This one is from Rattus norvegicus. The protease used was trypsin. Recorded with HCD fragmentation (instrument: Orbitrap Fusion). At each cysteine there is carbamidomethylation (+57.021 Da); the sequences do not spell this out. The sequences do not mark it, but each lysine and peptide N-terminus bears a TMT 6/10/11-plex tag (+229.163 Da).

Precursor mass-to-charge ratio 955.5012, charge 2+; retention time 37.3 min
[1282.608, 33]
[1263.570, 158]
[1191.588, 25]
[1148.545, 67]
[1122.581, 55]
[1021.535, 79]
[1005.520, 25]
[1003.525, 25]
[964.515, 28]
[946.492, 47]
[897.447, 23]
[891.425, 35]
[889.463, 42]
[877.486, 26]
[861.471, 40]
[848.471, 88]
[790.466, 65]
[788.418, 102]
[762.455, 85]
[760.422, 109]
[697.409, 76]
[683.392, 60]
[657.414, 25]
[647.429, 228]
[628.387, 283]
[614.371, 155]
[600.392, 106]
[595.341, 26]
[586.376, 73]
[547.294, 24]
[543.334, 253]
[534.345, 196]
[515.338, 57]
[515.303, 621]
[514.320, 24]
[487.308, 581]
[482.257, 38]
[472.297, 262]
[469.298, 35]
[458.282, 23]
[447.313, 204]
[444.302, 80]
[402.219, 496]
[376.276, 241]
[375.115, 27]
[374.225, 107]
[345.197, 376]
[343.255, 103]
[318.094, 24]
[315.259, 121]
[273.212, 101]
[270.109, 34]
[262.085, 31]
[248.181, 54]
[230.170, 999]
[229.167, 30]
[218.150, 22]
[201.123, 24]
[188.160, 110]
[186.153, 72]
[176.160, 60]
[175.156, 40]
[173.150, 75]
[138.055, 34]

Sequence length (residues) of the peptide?
14 residues long.

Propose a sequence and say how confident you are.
{"DGLLCTGSDDLSAK": 0.99}

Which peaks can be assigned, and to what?
201.123	internal LS
230.170	whole tag
262.085	internal CT
318.094	internal SDD
345.197	b1
374.225	a2
375.115	internal GSDD
376.276	y1
402.219	b2
447.313	y2
487.308	a3
515.303	b3
534.345	y3
600.392	a4
628.387	b4
647.429	y4
760.422	a5
762.455	y5
788.418	b5
861.471	a6
877.486	y6
889.463	b6
946.492	b7
964.515	y7
1003.525	y8-18
1021.535	y8
1122.581	y9
1148.545	b9
1263.570	b10
1282.608	y10

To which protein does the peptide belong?
F-box/WD repeat-containing protein 2 (Fbxw2, B2RZ17), residues 158 to 171; number of other genes with the same peptide: 1.

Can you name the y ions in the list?
y1, y2, y3, y4, y5, y6, y7, y8, y9 and y10.

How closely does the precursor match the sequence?
From the calculated m/z, 955.5007, an error of +0.5 ppm follows.